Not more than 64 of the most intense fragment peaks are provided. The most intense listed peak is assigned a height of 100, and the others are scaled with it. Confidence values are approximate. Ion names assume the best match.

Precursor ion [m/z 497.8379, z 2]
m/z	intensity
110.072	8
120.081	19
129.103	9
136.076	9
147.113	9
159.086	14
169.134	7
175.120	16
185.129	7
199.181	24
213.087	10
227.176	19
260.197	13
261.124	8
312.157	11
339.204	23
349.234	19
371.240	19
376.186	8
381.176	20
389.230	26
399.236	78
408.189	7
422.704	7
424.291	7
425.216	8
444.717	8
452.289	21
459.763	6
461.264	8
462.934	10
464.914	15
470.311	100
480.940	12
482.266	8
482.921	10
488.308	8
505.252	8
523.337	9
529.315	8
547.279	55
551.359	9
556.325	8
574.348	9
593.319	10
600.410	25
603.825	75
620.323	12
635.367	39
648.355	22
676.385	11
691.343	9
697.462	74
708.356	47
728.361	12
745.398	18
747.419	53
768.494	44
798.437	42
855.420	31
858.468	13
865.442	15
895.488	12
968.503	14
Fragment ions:
y1: 147.113
y6: 600.410
y7: 697.462
y7²⁺: 349.234
y8: 768.494
b2: 227.176
b5: 452.289
y1-H2O: 129.103
a2: 199.181
a5: 424.291
Interpretation: LLAPGLALVK [0.98]
Mods: none; Error: +2.6 ppm; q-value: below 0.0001; Species: Toxoplasma gondii; Order not shown by the fragments: L6-V9

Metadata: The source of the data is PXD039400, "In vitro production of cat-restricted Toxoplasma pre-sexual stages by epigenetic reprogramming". Species in the dataset: Homo sapiens and Toxoplasma gondii RH. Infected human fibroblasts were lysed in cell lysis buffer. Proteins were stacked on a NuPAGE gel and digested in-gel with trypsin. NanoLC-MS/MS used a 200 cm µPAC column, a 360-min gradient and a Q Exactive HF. Conditions of this sample: strain: RH AP2XII-1 mAID / AP2XI-2 mAID; material: infected human foreskin fibroblast cells; genotype: AP2XII-1 and AP2XI-2 conditional double knockdown (auxin-inducible degron); treatment: indole-3-acetic acid (AP2 depletion); time: 48 h; medium: DMEM with 10% fetal bovine serum. The digestion used trypsin. What were the spectra measured on? Q Exactive HF.